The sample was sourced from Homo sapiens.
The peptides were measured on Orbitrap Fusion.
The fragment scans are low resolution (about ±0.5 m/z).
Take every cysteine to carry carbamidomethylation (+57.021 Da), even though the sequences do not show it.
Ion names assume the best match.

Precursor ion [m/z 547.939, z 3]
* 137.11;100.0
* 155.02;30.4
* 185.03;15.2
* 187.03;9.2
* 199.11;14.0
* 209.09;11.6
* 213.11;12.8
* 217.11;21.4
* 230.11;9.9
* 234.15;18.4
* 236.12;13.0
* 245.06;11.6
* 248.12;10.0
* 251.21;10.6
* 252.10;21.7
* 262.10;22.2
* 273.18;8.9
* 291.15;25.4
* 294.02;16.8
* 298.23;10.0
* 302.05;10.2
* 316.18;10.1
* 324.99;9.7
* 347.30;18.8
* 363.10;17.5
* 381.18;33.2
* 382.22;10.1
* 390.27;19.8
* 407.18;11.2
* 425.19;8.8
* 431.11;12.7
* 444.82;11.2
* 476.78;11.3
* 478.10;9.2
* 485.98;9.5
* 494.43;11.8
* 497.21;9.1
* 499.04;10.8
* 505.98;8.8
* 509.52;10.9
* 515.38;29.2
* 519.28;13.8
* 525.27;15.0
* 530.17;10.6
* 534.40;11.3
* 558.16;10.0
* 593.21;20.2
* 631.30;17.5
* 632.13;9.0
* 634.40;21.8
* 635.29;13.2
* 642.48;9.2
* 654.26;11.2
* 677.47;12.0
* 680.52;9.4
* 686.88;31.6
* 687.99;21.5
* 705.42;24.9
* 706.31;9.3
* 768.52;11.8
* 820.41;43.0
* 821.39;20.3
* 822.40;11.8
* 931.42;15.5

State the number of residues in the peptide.
Peptide length = 14 residues.

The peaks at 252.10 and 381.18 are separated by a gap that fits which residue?
The separation is 129.08, consistent with glutamate (E) at residue mass 129.04.

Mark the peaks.
137.11 = y1-H2O; 155.02 = y1; 234.15 = b2-H2O; 252.10 = b2; 273.18 = y2-H2O; 291.15 = y2; 363.10 = b3-H2O; 381.18 = b3; 382.22 = b3 isotope; 390.27 = y3; 519.28 = y4; 525.27 = y9++; 593.21 = b5; 631.30 = y11++; 634.40 = y5; 686.88 = y12-H2O++; 705.42 = y6; 706.31 = y6 isotope; 820.41 = y7; 821.39 = y7 isotope

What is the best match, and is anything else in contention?
DK[+8.0142]EPDTQDADEVK[+8.0142]K[+8.0142] (near certain, 99%)

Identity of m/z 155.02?
The signal at m/z 155.02 corresponds to y1, namely the last residue (K), charge 1+.

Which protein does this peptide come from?
Kinesin heavy chain isoform 5A (KIF5A, Q12840), residues 684 to 697.

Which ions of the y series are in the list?
y1, y2, y3, y4, y5, y6, y7, y9 and y11.